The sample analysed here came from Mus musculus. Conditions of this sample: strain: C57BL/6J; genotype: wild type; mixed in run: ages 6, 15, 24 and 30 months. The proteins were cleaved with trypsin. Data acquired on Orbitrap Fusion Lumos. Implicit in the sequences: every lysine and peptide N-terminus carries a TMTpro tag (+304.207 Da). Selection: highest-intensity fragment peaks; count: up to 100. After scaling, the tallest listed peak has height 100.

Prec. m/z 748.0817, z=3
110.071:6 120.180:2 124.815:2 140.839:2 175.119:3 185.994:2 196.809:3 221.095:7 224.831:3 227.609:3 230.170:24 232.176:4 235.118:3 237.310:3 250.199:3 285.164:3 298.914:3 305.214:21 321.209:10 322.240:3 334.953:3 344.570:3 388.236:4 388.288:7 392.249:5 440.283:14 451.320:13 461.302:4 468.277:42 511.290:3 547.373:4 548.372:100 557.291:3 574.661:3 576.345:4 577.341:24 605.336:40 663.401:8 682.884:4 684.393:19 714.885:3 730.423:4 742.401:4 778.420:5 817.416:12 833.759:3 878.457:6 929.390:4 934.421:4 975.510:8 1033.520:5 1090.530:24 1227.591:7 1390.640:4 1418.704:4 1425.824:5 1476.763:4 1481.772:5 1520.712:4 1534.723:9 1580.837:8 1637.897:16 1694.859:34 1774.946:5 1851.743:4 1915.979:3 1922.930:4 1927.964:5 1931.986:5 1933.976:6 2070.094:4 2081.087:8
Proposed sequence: YHPDTNKDDPK, 99%
Modifications: only the fixed ones; Mass error: +1.0 ppm; Explained intensity: 56%; Cleavages seen: 7 of 10; Species: Mus musculus; Measured neutral mass: 2241.223 Da; Stretches of unproven order: P3-D4, T5-K7
Peak identities: imm H at 110.071; int HP at 235.118; cleaved tag at 305.214; a1 at 440.283; y1 at 451.320; b1 at 468.277; y2 at 548.372; a2 at 577.341; b2 at 605.336; y3 at 663.401; precursor-NH3^3 at 742.401; y4 at 778.420; b4 at 817.416; int PDTNKD at 975.510; y7 at 1425.824; y9 at 1637.897; b9 at 1694.859; y10 at 1774.946